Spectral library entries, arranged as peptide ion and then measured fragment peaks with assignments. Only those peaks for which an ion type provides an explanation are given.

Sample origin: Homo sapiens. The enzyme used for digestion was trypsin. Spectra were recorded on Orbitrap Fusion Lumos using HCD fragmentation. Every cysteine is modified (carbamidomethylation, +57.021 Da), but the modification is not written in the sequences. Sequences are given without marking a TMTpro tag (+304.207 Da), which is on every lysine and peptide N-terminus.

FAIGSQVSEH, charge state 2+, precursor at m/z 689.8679
110.071 35 immonium H
145.061 2 internal-GS
156.077 100 y1
198.087 1 internal-SQ-H2O
199.071 1 internal-SE-H2O
216.098 2 internal-SQ
217.082 1 internal-SE
255.109 2 internal-GSQ-H2O
267.109 21 y2-H2O
273.119 3 internal-GSQ
285.119 10 y2
297.156 1 internal-SQV-H2O
305.214 5 intact tag
315.166 1 internal-SQV
354.141 5 y3-H2O
372.151 29 y3
372.188 1 internal-GSQV
386.203 1 internal-IGSQ
424.288 6 a1
452.283 20 b1
453.209 1 y4-H2O
471.220 8 y4
495.325 3 a2
523.320 43 b2
581.268 1 y5-H2O
582.252 2 y5-NH3
599.278 1 y5
608.409 5 a3
636.404 45 b3
680.863 5 prec-H2O^2
686.310 3 y6
693.426 25 b4
725.322 2 y7-H2O
743.331 9 y7
752.463 4 a5
762.447 10 b5-H2O
780.458 24 b5
856.416 4 y8
880.521 8 a6
890.505 11 b6-H2O
908.516 45 b6
927.452 5 y9
979.589 5 a7
989.574 1 b7-H2O
1007.584 20 b7
1066.620 2 a8
1076.605 6 b8-H2O
1094.616 14 b8
1195.663 4 a9
1205.648 7 b9-H2O
1223.656 11 b9
Estimated probability: 99%

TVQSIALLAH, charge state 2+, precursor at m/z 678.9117
110.071 38 immonium H
156.077 100 y1
157.134 2 internal-IA-CO
173.128 3 internal-SI-CO
185.128 1 internal-IA
201.123 2 internal-SI
209.103 11 y2-H2O
227.114 49 y2
272.160 2 internal-SIA
298.212 3 internal-IAL
305.214 8 intact tag
340.198 15 y3
400.219 1 internal-QSIA
406.262 12 b1
487.320 2 b2-H2O
505.331 17 b2
524.319 4 y5
605.394 3 a3
633.389 22 b3
669.909 1 prec-H2O^2
692.426 3 a4
702.411 28 b4-H2O
720.421 56 b4
805.510 8 a5
815.494 11 b5-H2O
833.505 35 b5
876.547 2 a6
886.533 2 b6-H2O
904.542 97 b6
989.630 5 a7
999.614 1 b7-H2O
1017.626 63 b7
1102.713 3 a8
1130.709 22 b8
1201.743 9 b9
Estimated probability: 99%